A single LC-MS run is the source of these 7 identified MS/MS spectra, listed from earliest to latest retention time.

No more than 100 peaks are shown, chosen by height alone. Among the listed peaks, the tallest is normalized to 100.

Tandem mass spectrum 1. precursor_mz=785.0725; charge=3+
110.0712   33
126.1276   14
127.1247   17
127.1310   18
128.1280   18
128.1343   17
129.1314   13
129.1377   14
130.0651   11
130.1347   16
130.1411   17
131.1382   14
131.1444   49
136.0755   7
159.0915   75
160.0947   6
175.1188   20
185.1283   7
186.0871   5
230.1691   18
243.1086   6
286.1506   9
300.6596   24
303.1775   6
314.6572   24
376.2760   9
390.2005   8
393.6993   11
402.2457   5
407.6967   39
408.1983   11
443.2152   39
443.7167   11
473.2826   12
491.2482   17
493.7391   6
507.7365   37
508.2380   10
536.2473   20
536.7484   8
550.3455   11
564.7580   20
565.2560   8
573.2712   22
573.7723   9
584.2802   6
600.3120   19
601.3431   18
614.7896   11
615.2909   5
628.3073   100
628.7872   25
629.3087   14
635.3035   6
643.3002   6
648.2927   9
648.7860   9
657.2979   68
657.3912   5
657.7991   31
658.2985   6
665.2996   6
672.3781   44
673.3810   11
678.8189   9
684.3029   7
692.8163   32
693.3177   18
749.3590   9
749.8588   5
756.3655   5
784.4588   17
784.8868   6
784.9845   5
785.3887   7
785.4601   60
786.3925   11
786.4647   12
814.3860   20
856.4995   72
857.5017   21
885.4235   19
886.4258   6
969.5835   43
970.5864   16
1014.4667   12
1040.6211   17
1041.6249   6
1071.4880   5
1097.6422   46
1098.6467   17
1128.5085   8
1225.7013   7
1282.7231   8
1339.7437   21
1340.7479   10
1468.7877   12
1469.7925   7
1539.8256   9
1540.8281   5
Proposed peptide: [TMT6plex]-C[Carbamidomethyl]THWAEGGQGALALAQAVQR (prob. 99%)
Bond coverage: 18 of 19 | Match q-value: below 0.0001
Assignments: 175.1188: y1; 303.1775: y2; 402.2457: y3; 473.2826: y4; 601.3431: y5; 672.3781: y6; 856.4995: y8; 969.5835: y9; 1040.6211: y10; 1097.6422: y11; 1225.7013: y12; 1282.7231: y13; 1339.7437: y14; 1468.7877: y15; 1539.8256: y16; 390.2005: b1; 491.2482: b2; 628.3073: b3; 314.6572: b3++; 814.3860: b4; 407.6967: b4++; 885.4235: b5; 443.2152: b5++; 1014.4667: b6; 507.7365: b6++; 1071.4880: b7; 536.2473: b7++; 1128.5085: b8; 564.7580: b8++; 628.7872: b9++; 657.2979: b10++; 692.8163: b11++; 749.3590: b12++; 286.1506: y2-NH3; 648.2927: b10-H2O++; 648.7860: b10-NH3++; 684.3029: b11-NH3++; 600.3120: a3; 786.3925: a4; 185.1283: AL internal; 186.0871: GQ internal; 243.1086: GGQ internal; 110.0712: immonium H; 159.0915: immonium W; 230.1691: intact tag; 126.1276: reporter ion; 127.1247: reporter ion; 127.1310: reporter ion; 128.1280: reporter ion; 128.1343: reporter ion; 129.1314: reporter ion; 129.1377: reporter ion; 130.1347: reporter ion; 130.1411: reporter ion; 131.1382: reporter ion; 131.1444: reporter ion; 160.0947: immonium W isotope; 408.1983: b4++ isotope; 443.7167: b5++ isotope; 508.2380: b6++ isotope; 536.7484: b7++ isotope; 565.2560: b8++ isotope; 629.3087: b3 isotope; 657.7991: b10++ isotope; 658.2985: b10++ 2nd isotope; 673.3810: y6 isotope; 693.3177: b11++ isotope; 749.8588: b12++ isotope; 857.5017: y8 isotope; 886.4258: b5 isotope; 970.5864: y9 isotope; 1041.6249: y10 isotope; 1098.6467: y11 isotope; 1340.7479: y14 isotope; 1469.7925: y15 isotope; 1540.8281: y16 isotope

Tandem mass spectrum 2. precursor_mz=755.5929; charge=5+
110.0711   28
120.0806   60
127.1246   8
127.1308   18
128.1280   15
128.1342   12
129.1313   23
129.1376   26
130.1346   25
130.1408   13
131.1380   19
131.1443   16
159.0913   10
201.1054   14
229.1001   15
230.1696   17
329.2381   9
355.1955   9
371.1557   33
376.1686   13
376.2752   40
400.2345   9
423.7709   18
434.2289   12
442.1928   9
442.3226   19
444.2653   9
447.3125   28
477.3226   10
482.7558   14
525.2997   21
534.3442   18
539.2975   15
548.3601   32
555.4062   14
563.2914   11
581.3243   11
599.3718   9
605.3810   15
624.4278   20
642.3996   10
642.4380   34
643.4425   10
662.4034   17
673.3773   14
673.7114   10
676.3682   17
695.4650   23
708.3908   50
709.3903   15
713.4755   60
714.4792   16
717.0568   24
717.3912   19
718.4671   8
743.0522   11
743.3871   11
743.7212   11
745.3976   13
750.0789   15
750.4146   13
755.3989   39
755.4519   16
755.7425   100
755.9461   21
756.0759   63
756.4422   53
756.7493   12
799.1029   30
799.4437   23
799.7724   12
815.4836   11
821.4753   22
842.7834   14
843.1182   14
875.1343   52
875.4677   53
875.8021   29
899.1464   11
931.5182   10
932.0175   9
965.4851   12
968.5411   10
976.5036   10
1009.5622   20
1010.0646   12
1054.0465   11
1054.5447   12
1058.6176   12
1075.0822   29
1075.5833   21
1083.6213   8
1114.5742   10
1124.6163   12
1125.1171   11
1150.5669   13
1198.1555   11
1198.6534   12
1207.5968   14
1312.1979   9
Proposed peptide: [TMT6plex]-VDHQTGPIVWGEPGTNGQHAFYQLIHQGTK[TMT6plex] (prob. 90%)
Bond coverage: 12 of 29 | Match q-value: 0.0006
Assignments: 376.2752: y1; 477.3226: y2; 534.3442: y3; 662.4034: y4; 400.2345: y5++; 329.2381: b1; 444.2653: b2; 581.3243: b3; 355.1955: b4++; 434.2289: b6++; 482.7558: b7++; 539.2975: b8++; 110.0711: immonium H; 120.0806: immonium F; 159.0913: immonium W; 230.1696: intact tag; 127.1246: reporter ion; 127.1308: reporter ion; 128.1280: reporter ion; 128.1342: reporter ion; 129.1313: reporter ion; 129.1376: reporter ion; 130.1346: reporter ion; 130.1408: reporter ion; 131.1380: reporter ion; 131.1443: reporter ion

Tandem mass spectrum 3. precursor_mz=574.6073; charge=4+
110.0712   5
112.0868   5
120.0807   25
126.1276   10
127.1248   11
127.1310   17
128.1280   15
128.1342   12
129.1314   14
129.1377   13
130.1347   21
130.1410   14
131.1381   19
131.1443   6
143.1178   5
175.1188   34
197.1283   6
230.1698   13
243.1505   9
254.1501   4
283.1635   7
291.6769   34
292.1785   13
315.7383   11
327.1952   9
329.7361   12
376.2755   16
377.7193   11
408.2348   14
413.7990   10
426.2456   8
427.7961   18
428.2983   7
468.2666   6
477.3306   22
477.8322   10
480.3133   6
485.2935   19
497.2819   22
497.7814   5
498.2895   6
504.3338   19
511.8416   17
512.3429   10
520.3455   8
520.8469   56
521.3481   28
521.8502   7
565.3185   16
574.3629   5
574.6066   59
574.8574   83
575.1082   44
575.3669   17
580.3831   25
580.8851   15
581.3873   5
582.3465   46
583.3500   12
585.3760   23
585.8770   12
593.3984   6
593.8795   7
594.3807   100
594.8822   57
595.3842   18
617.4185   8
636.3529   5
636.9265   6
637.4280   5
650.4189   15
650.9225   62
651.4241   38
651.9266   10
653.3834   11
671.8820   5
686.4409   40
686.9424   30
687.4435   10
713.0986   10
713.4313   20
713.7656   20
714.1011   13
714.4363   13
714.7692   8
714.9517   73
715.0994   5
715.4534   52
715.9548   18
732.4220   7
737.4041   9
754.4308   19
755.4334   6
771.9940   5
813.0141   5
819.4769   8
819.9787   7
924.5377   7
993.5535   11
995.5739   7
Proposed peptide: [TMT6plex]-AK[TMT6plex]PVVSFIAGITAPPGRR (prob. 99%)
Bond coverage: 13 of 17 | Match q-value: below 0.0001
Assignments: 175.1188: y1; 485.2935: y4; 243.1505: y4++; 582.3465: y5; 291.6769: y5++; 653.3834: y6; 327.1952: y6++; 754.4308: y7; 377.7193: y7++; 924.5377: y9; 995.5739: y10; 671.8820: y13++; 819.4769: y16++; 329.7361: b2++; 427.7961: b4++; 477.3306: b5++; 520.8469: b6++; 594.3807: b7++; 650.9225: b8++; 686.4409: b9++; 714.9517: b10++; 468.2666: y4-NH3; 565.3185: y5-NH3; 283.1635: y5-NH3++; 636.3529: y6-NH3; 737.4041: y7-NH3; 511.8416: b6-H2O++; 585.3760: b7-H2O++; 813.0141: b12-H2O++; 574.6066: precursor++++; 197.1283: PV internal; 408.2348: PPGR internal; 112.0868: immonium R-NH3; 120.0807: immonium F; 230.1698: intact tag; 126.1276: reporter ion; 127.1248: reporter ion; 127.1310: reporter ion; 128.1280: reporter ion; 128.1342: reporter ion; 129.1314: reporter ion; 129.1377: reporter ion; 130.1347: reporter ion; 130.1410: reporter ion; 131.1381: reporter ion; 131.1443: reporter ion; 292.1785: y5++ isotope; 428.2983: b4++ isotope; 477.8322: b5++ isotope; 512.3429: b6-H2O++ isotope; 521.3481: b6++ isotope; 521.8502: b6++ 2nd isotope; 574.8574: precursor++++ isotope; 575.1082: precursor++++ 2nd isotope; 583.3500: y5 isotope; 585.8770: b7-H2O++ isotope; 594.8822: b7++ isotope; 595.3842: b7++ 2nd isotope; 651.4241: b8++ isotope; 651.9266: b8++ 2nd isotope; 686.9424: b9++ isotope; 687.4435: b9++ 2nd isotope; 715.4534: b10++ isotope; 715.9548: b10++ 2nd isotope; 755.4334: y7 isotope; 819.9787: y16++ isotope
Likely also present: [TMT6plex]-HLLGVEDLLQK[TMT6plex], charge 3, m/z 575.02; its peaks: 376.2755: y1; 480.3133: b2; 504.3338: y2; 593.3984: b3; 617.4185: y3; 650.4189: b4; 993.5535: b7

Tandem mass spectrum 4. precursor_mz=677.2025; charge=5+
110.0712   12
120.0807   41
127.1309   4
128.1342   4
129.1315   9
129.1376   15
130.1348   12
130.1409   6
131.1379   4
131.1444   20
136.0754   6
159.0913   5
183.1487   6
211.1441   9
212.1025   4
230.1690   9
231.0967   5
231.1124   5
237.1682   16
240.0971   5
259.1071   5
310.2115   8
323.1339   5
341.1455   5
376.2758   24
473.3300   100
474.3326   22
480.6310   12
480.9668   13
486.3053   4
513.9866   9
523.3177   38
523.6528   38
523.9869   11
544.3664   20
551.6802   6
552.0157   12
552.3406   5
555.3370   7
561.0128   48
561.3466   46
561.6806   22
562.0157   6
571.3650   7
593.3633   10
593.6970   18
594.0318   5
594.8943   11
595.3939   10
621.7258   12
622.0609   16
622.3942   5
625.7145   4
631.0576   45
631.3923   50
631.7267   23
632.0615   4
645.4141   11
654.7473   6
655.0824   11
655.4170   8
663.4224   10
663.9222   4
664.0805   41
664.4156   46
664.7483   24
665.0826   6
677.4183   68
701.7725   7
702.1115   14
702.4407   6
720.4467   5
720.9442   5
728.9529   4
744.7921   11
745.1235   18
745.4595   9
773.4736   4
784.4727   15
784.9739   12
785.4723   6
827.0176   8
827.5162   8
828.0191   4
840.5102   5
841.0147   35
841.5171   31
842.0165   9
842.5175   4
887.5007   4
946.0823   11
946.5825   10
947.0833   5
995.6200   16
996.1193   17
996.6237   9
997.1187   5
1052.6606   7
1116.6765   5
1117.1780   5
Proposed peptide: [TMT6plex]-LLDFIK[TMT6plex]HNQLPLVIEFTEQTAPK[TMT6plex] (prob. 99%)
Bond coverage: 16 of 22 | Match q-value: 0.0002
Assignments: 376.2758: y1; 473.3300: y2; 237.1682: y2++; 544.3664: y3; 645.4141: y4; 773.4736: y5; 571.3650: b3; 594.8943: b6++; 663.4224: b7++; 720.4467: b8++; 480.6310: b8+++; 784.4727: b9++; 523.3177: b9+++; 841.0147: b10++; 561.0128: b10+++; 593.3633: b11+++; 946.0823: b12++; 631.0576: b12+++; 995.6200: b13++; 664.0805: b13+++; 701.7725: b14+++; 1116.6765: b15++; 744.7921: b15+++; 183.1487: LP-CO internal; 211.1441: LP internal; 231.0967: TE internal; 310.2115: PLV internal; 552.3406: PLVIE internal; 110.0712: immonium H; 120.0807: immonium F; 230.1690: intact tag; 127.1309: reporter ion; 128.1342: reporter ion; 129.1315: reporter ion; 129.1376: reporter ion; 130.1348: reporter ion; 130.1409: reporter ion; 131.1379: reporter ion; 131.1444: reporter ion; 474.3326: y2 isotope; 480.9668: b8+++ isotope; 523.6528: b9+++ isotope; 523.9869: b9+++ 2nd isotope; 561.3466: b10+++ isotope; 561.6806: b10+++ 2nd isotope; 562.0157: b10+++ 3rd isotope; 593.6970: b11+++ isotope; 594.0318: b11+++ 2nd isotope; 595.3939: b6++ isotope; 631.3923: b12+++ isotope; 631.7267: b12+++ 2nd isotope; 632.0615: b12+++ 3rd isotope; 663.9222: b7++ isotope; 664.4156: b13+++ isotope; 664.7483: b13+++ 2nd isotope; 665.0826: b13+++ 3rd isotope; 702.1115: b14+++ isotope; 702.4407: b14+++ 2nd isotope; 720.9442: b8++ isotope; 745.1235: b15+++ isotope; 745.4595: b15+++ 2nd isotope; 784.9739: b9++ isotope; 785.4723: b9++ 2nd isotope; 841.5171: b10++ isotope; 842.0165: b10++ 2nd isotope; 842.5175: b10++ 3rd isotope; 946.5825: b12++ isotope; 947.0833: b12++ 2nd isotope; 996.1193: b13++ isotope; 996.6237: b13++ 2nd isotope; 997.1187: b13++ 3rd isotope; 1117.1780: b15++ isotope

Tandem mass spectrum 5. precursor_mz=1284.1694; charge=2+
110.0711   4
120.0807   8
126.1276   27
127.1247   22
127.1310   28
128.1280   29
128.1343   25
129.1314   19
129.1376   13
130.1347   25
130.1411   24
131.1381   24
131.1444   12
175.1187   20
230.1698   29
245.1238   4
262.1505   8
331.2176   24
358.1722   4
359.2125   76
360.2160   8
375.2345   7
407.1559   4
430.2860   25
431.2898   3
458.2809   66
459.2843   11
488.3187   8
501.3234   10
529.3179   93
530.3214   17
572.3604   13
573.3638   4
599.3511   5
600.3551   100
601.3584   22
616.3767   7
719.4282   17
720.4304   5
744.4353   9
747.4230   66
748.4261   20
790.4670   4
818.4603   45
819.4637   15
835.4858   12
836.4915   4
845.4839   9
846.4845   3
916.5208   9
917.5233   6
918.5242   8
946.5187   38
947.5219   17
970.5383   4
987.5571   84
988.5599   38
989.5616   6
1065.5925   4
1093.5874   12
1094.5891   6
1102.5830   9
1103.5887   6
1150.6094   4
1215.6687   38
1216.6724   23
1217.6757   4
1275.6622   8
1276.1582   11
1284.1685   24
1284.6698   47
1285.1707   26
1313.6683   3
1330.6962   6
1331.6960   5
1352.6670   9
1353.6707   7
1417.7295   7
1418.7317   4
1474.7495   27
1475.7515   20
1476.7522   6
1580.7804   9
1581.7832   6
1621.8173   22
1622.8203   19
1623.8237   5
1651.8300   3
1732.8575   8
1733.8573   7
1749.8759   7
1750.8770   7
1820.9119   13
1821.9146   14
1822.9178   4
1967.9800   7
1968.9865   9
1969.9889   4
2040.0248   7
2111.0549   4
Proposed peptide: [TMT6plex]-EVAAFAQFGSDLDAATQQLLSR (prob. 99%)
Bond coverage: 21 of 21 | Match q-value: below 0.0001
Assignments: 175.1187: y1; 262.1505: y2; 375.2345: y3; 488.3187: y4; 616.3767: y5; 744.4353: y6; 845.4839: y7; 916.5208: y8; 987.5571: y9; 1102.5830: y10; 1215.6687: y11; 1330.6962: y12; 1417.7295: y13; 1474.7495: y14; 1621.8173: y15; 1749.8759: y16; 1820.9119: y17; 1967.9800: y18; 359.2125: b1; 458.2809: b2; 529.3179: b3; 600.3551: b4; 747.4230: b5; 818.4603: b6; 946.5187: b7; 1093.5874: b8; 1150.6094: b9; 1352.6670: b11; 1580.7804: b13; 1651.8300: b14; 245.1238: y2-NH3; 599.3511: y5-NH3; 970.5383: y9-NH3; 1313.6683: y12-NH3; 1732.8575: y16-NH3; 331.2176: a1; 430.2860: a2; 501.3234: a3; 572.3604: a4; 719.4282: a5; 790.4670: a6; 918.5242: a7; 1065.5925: a8; 1623.8237: a14; 1275.6622: precursor-NH3++; 1284.1685: precursor++; 358.1722: TQQ internal; 407.1559: FGSD internal; 120.0807: immonium F; 230.1698: intact tag; 126.1276: reporter ion; 127.1247: reporter ion; 127.1310: reporter ion; 128.1280: reporter ion; 128.1343: reporter ion; 129.1314: reporter ion; 129.1376: reporter ion; 130.1347: reporter ion; 130.1411: reporter ion; 131.1381: reporter ion; 131.1444: reporter ion; 360.2160: b1 isotope; 431.2898: a2 isotope; 459.2843: b2 isotope; 530.3214: b3 isotope; 573.3638: a4 isotope; 601.3584: b4 isotope; 720.4304: a5 isotope; 748.4261: b5 isotope; 819.4637: b6 isotope; 846.4845: y7 isotope; 917.5233: y8 isotope; 947.5219: b7 isotope; 988.5599: y9 isotope; 989.5616: y9 2nd isotope; 1094.5891: b8 isotope; 1103.5887: y10 isotope; 1216.6724: y11 isotope; 1217.6757: y11 2nd isotope; 1276.1582: precursor-NH3++ isotope; 1284.6698: precursor++ isotope; 1285.1707: precursor++ 2nd isotope; 1331.6960: y12 isotope; 1353.6707: b11 isotope; 1418.7317: y13 isotope; 1475.7515: y14 isotope; 1476.7522: y14 2nd isotope; 1581.7832: b13 isotope; 1622.8203: y15 isotope; 1733.8573: y16-NH3 isotope; 1750.8770: y16 isotope; 1821.9146: y17 isotope; 1822.9178: y17 2nd isotope; 1968.9865: y18 isotope; 1969.9889: y18 2nd isotope

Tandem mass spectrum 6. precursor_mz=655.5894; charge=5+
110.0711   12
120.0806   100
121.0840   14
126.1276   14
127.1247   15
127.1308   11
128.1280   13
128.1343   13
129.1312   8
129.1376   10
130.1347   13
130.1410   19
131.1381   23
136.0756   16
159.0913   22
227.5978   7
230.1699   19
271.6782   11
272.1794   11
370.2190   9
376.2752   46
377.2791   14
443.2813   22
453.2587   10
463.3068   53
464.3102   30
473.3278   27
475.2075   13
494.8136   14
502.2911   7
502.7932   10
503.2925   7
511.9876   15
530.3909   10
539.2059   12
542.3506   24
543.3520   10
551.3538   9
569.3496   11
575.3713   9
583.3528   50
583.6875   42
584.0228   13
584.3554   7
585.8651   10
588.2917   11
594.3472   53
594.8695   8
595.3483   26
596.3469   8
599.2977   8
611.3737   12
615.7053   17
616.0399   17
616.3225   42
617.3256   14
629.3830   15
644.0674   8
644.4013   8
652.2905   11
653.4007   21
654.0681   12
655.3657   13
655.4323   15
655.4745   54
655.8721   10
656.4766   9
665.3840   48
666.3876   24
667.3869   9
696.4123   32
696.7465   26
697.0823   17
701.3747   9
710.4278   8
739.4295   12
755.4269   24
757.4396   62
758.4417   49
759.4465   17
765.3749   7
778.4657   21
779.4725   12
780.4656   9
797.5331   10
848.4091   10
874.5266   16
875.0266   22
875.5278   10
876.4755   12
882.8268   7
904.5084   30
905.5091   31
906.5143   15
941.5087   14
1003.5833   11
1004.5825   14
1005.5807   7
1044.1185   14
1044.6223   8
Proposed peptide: [TMT6plex]-K[TMT6plex]AQLVVIAHDVDPIELVVFLPALC[Carbamidomethyl]R (prob. 90%)
Bond coverage: 7 of 24 | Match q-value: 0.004
Assignments: 616.3225: y5; 876.4755: y7; 594.3472: y10++; 511.9876: b10+++; 874.5266: b12++; 583.3528: b12+++; 615.7053: b13+++; 653.4007: b14+++; 1044.1185: b15++; 696.4123: b15+++; 599.2977: y5-NH3; 755.4269: y13-NH3++; 110.0711: immonium H; 120.0806: immonium F; 230.1699: intact tag; 126.1276: reporter ion; 127.1247: reporter ion; 127.1308: reporter ion; 128.1280: reporter ion; 128.1343: reporter ion; 129.1312: reporter ion; 129.1376: reporter ion; 130.1347: reporter ion; 130.1410: reporter ion; 131.1381: reporter ion; 121.0840: immonium F isotope; 583.6875: b12+++ isotope; 584.0228: b12+++ 2nd isotope; 584.3554: b12+++ 3rd isotope; 616.0399: b13+++ isotope; 617.3256: y5 isotope; 696.7465: b15+++ isotope; 697.0823: b15+++ 2nd isotope; 875.0266: b12++ isotope; 875.5278: b12++ 2nd isotope; 1044.6223: b15++ isotope
Likely also present: [TMT6plex]-NVVSQFVSSMSASADVLAMSK[TMT6plex], charge 4, m/z 654.85; its peaks: 376.2752: y1; 443.2813: b2; 463.3068: y2; 542.3506: b3; 629.3830: b4; 665.3840: y4; 757.4396: b5; 778.4657: y5; 904.5084: b6

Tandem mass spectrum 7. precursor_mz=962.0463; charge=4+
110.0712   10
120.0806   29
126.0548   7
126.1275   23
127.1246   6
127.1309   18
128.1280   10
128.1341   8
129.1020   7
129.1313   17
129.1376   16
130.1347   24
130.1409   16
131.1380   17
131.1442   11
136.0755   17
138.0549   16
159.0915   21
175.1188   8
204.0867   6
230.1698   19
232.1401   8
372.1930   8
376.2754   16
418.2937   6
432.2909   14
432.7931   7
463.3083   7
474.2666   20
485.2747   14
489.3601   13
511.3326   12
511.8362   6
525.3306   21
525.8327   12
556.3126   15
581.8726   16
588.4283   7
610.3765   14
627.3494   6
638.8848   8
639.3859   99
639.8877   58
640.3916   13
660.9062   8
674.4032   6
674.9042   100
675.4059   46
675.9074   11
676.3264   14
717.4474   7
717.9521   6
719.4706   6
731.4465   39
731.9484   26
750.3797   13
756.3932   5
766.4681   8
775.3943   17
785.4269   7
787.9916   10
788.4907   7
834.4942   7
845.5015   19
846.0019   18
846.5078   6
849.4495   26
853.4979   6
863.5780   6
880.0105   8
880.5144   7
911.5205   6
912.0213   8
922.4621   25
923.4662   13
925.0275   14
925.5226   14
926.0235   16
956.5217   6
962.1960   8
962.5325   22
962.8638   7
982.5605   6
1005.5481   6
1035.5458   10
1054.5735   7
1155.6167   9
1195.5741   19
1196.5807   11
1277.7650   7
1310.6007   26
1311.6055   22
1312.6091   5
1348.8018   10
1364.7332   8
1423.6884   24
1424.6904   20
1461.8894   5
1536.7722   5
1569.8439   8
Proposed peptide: [TMT6plex]-TYLAALETLDNGK[TMT6plex]PYVISYLVDLDMVLK[TMT6plex] (prob. 90%)
Bond coverage: 6 of 27 | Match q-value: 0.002
Assignments: 376.2754: y1; 489.3601: y2; 588.4283: y3; 719.4706: y4; 834.4942: y5; 925.0275: b13++; 136.0755: immonium Y; 230.1698: intact tag; 126.1275: reporter ion; 127.1246: reporter ion; 127.1309: reporter ion; 128.1280: reporter ion; 128.1341: reporter ion; 129.1313: reporter ion; 129.1376: reporter ion; 130.1347: reporter ion; 130.1409: reporter ion; 131.1380: reporter ion; 131.1442: reporter ion; 925.5226: b13++ isotope; 926.0235: b13++ 2nd isotope

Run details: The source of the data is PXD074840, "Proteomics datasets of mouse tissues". Species: Mus musculus. Sample details: strain: C57BL/6N; sex: male and female mixed in TMT set. Protease used: trypsin. Fragmentation by HCD; spectra measured on Orbitrap Exploris 240.